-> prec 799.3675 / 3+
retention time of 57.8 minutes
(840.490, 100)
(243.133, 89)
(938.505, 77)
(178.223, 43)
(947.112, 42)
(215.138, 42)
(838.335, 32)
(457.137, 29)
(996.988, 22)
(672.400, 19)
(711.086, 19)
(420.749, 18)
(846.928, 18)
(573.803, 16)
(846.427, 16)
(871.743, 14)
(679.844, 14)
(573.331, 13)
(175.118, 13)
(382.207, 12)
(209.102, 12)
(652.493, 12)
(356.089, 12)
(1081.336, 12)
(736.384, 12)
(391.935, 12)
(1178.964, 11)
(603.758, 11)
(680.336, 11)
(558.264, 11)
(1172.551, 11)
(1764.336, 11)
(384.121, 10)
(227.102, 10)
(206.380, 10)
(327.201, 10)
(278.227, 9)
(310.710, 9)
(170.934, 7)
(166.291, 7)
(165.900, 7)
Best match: C[Pyro-carbamidomethyl]PDTPANVTVDADGC[Carbamidomethyl]PAVAEVVR, tentative
Observed mass: 2395.081 Da
Peak annotations: 175.118 y(1); 573.331 y(5); 672.400 y(6); 840.490 y(8); 420.749 y(8)++; 356.089 b(3); 457.137 b(4); 838.335 b(8); 382.207 internal-PANV

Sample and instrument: Proteolytic enzyme: trypsin. Run on Orbitrap Fusion Lumos, fragmented with HCD.